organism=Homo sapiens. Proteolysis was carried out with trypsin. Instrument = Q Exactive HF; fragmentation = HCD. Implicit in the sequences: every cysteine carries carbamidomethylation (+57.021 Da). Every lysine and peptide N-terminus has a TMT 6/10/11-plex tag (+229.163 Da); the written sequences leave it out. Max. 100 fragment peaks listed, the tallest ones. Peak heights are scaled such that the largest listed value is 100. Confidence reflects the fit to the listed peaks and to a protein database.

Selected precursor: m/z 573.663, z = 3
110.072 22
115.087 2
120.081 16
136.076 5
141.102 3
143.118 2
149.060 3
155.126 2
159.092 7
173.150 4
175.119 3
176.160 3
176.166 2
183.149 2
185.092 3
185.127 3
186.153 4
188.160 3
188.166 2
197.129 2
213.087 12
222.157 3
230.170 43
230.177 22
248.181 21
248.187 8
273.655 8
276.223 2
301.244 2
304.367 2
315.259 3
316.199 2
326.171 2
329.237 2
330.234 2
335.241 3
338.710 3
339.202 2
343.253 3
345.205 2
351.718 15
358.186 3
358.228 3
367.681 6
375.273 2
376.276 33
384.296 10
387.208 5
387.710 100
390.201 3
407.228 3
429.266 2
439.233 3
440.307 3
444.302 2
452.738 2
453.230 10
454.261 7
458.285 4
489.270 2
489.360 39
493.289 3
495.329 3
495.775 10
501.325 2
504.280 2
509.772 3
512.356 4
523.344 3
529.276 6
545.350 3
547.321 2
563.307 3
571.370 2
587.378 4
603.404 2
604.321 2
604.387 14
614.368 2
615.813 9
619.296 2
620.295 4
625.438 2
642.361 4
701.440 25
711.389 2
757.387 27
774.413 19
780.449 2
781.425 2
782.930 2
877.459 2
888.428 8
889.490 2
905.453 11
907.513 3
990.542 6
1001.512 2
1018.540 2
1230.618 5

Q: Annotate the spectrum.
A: 376.276 (y(1)), 489.360 (y(2)), 604.387 (y(3)), 701.440 (y(4)), 390.201 (b(1)), 273.655 (b(2)^2+), 774.413 (b(4)), 387.710 (b(4)^2+), 905.453 (b(5)), 453.230 (b(5)^2+), 1018.540 (b(6)), 509.772 (b(6)^2+), 1230.618 (b(8)), 615.813 (b(8)^2+), 529.276 (b(2)-17), 642.361 (b(3)-17), 757.387 (b(4)-17), 888.428 (b(5)-17), 1001.512 (b(6)-17), 877.459 (a(5)), 990.542 (a(6)), 185.092 (internal PD-28), 213.087 (internal PD), 326.171 (internal IPD), 230.170 (cleaved tag)

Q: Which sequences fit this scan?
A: CRLDMIPDLK [firm, 99%]

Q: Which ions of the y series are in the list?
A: y1, y2, y3 and y4.